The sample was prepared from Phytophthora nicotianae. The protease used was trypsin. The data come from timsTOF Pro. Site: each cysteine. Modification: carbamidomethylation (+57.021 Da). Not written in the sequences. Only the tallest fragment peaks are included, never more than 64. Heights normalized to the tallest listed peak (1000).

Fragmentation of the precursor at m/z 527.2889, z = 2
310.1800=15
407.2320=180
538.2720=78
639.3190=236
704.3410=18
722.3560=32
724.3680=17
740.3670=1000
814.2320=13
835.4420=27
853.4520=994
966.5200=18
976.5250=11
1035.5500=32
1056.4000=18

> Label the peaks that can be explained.
310.18 = y2; 407.23 = y3; 538.27 = y4; 639.32 = y5; 740.37 = y6; 853.45 = y7; 722.36 = y6-H2O; 835.44 = y7-H2O

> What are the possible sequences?
SLITTMPYK
Confidence: very high

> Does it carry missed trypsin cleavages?
No site was missed.

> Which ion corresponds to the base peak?
It is y6 at m/z 740.3670: the last 6 residues (TTMPYK), charge 1+.

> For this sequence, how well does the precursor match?
From the calculated m/z, 527.2861, an error of +5.3 ppm follows.